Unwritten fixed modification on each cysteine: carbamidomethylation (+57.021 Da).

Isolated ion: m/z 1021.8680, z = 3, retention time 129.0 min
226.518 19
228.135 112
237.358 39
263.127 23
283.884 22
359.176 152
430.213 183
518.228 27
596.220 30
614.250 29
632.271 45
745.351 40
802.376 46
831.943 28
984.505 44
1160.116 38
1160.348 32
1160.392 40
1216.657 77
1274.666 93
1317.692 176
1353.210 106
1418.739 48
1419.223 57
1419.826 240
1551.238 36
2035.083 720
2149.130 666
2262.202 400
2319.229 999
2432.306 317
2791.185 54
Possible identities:
* [Carbamyl]-AIMASDLGLNPSSAGTDIRVPLPPLTEER | 0.40
Neutral mass: 3062.582 Da
Fragment ions: 1419.83 is y12 | 2035.08 is y19 | 2149.13 is y20 | 2262.20 is y21 | 2319.23 is y22 | 1160.12 is y22^2 | 2432.31 is y23 | 1216.66 is y23^2 | 1317.69 is y25^2 | 1353.21 is y26^2 | 1418.74 is y27^2 | 228.14 is b2 | 359.18 is b3 | 430.21 is b4 | 632.27 is b6 | 745.35 is b7 | 802.38 is b8

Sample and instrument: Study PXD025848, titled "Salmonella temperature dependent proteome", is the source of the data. The sample material stems from Salmonella enterica subsp. enterica serovar Typhimurium str. 14028S. Experimental condition: strain: 14028s (NCTC 12023); genotype: wild type; material: whole cell lysate; treatment: growth temperature 20 °C; medium: LB medium. Digestion enzyme: trypsin. Instrument = Q Exactive.